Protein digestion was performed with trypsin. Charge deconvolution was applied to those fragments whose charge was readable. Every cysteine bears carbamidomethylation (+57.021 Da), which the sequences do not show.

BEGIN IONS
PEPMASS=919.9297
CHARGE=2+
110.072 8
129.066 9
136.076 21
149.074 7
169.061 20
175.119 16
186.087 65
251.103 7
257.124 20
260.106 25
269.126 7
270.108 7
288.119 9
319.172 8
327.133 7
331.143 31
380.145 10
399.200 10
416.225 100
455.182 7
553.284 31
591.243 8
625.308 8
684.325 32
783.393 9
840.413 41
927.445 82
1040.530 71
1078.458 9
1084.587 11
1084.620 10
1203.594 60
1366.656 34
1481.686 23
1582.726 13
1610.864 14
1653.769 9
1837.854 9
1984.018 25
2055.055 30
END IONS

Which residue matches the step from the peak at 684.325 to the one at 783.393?
The observed gap, 99.068, agrees with the residue mass of valine (V), 99.068.

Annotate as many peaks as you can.
imm(H) 110.072
imm(Y) 136.076
b2-NH3 169.061
y1 175.119
b2 186.087
b3 257.124
internal ATD-H2O 270.108
internal ATD 288.119
y3 319.172
internal YY 327.133
internal TDY 380.145
y4-NH3 399.200
y4 416.225
y5 553.284
y6 684.325
y7 783.393
y8 840.413
y9 927.445
y10 1040.530
y11 1203.594
y12 1366.656
y13 1481.686
y14 1582.726
y15 1653.769

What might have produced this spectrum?
GQATDYYLSGVMHPSGR
Confidence: confident

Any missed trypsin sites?
Missed sites: 0.

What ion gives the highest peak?
Identity of m/z 416.225: y4 - the last 4 residues (PSGR), charge 1+.

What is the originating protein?
Maternal protein tudor isoform X1 (LOC118272723, A0A9R0D980, Spodoptera frugiperda), residues 126 to 142 (not unique: other genes encoding it, 1).

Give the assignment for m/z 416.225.
The identity of the m/z 416.225 peak is y4: the last 4 residues (PSGR), charge 1+.